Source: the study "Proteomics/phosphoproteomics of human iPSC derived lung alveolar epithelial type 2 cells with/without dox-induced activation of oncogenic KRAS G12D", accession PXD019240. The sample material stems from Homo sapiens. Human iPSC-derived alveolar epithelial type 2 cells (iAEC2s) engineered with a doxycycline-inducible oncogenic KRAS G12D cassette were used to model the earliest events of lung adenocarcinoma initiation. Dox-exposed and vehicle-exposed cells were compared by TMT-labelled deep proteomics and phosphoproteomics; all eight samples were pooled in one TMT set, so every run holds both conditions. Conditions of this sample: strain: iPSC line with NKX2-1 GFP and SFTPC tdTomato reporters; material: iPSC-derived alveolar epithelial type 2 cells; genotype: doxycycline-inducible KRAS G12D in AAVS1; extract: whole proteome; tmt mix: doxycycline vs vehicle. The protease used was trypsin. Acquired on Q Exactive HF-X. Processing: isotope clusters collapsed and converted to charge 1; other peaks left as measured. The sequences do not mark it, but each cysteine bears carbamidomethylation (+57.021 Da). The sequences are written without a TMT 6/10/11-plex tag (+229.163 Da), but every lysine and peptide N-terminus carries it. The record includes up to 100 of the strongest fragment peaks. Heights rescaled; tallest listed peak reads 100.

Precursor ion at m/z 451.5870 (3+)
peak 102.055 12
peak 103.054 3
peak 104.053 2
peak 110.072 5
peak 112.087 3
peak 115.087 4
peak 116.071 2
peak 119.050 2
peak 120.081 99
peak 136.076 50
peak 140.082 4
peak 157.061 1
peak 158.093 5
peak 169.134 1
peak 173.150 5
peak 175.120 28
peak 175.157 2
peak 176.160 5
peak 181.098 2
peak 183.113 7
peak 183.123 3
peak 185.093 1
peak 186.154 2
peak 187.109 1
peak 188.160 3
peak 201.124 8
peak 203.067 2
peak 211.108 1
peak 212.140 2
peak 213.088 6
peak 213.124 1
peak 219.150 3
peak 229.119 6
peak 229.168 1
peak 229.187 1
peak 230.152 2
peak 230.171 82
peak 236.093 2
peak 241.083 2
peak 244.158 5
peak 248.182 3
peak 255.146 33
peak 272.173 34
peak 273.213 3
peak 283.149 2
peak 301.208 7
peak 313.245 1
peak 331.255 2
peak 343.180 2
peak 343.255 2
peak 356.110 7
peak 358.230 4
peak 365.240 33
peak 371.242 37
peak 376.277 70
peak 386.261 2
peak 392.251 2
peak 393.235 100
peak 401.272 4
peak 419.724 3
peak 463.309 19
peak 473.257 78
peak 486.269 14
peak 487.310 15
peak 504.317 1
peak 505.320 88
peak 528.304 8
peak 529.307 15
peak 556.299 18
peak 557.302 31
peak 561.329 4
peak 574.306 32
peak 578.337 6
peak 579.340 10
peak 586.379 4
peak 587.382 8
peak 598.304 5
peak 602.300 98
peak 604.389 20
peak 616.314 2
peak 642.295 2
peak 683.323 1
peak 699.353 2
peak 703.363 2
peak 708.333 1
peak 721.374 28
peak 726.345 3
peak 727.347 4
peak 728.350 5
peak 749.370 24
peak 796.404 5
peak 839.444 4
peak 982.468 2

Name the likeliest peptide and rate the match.
AGDEFVEK
Probability: 99%
Could also be: none

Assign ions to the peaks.
376.28 y1, 505.32 y2, 604.39 y3, 301.21 b1, 358.23 b2, 473.26 b3, 602.30 b4, 749.37 b5, 487.31 y2-H2O, 244.16 y2-H2O++, 586.38 y3-H2O, 273.21 a1, 574.31 a4, 721.37 a5, 201.12 int(VE-CO), 211.11 int(VE-H2O), 229.12 int(VE), 102.06 imm E, 120.08 imm F, 230.17 intact tag

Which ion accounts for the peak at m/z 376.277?
The ion y1 accounts for m/z 376.277: the last residue (K), charge 1+.

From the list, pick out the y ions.
y1, y2 and y3.

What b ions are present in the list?
b1, b2, b3, b4 and b5.